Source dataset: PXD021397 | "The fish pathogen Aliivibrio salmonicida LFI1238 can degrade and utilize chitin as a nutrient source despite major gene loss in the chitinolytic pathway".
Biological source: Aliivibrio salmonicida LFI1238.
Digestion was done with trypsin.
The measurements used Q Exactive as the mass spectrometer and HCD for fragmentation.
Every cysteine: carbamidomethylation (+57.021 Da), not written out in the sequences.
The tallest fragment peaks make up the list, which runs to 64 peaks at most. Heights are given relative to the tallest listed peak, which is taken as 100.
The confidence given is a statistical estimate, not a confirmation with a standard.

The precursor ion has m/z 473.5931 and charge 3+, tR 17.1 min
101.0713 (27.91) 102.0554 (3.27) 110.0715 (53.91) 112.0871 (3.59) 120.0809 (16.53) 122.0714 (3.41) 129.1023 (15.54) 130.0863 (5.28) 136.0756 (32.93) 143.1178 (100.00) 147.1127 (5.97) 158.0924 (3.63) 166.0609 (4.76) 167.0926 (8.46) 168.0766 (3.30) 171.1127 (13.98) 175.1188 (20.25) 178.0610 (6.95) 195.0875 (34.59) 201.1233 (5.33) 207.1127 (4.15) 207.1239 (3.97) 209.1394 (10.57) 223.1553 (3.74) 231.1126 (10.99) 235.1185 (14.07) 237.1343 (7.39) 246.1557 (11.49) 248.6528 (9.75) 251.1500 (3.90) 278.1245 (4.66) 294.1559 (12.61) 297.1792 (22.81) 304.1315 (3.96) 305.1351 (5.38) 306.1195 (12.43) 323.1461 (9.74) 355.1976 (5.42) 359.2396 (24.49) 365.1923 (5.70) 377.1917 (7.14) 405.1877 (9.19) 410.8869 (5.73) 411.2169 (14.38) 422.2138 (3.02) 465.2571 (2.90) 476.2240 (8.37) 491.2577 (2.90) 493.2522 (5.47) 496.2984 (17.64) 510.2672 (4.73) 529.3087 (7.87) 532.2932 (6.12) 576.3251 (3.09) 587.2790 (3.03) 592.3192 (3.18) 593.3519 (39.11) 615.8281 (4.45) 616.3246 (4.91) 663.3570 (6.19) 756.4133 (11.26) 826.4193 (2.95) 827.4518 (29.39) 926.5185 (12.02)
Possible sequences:
1. GIQGHVAYPHIAR [very strong]
Mods: none
Molecular formula: C64H99N21O16
Calculated mass: 1417.7579 Da
Error: -0.3 ppm
Cleavages seen: 10 of 12
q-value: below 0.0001
Source protein: Succinyl-diaminopimelate desuccinylase (dapE, B6EJS8)
Species: Aliivibrio salmonicida
Marked peaks:
ion	m/z
imm(Q)	101.0713
imm(H)	110.0715
imm(R-NH3)	112.0871
imm(Y)	136.0756
a2	143.1178
y1-NH3	158.0924
int GH-CO	167.0926
b2	171.1127
y1	175.1188
int GH	195.0875
int PH-CO	207.1239
int HV-CO	209.1394
int HI-CO	223.1553
int PH	235.1185
int HV	237.1343
y2	246.1557
y4++	248.6528
int HI	251.1500
int GHV	294.1559
y5++	297.1792
int QGH	323.1461
y3	359.2396
int GHVA	365.1923
int QGHV	422.2138
a5	465.2571
b5-NH3	476.2240
b5	493.2522
y4	496.2984
y9++	532.2932
y5-NH3	576.3251
b6	592.3192
y5	593.3519
y11-NH3++	616.3246
b7	663.3570
y6	756.4133
b8	826.4193
y7	827.4518
y8	926.5185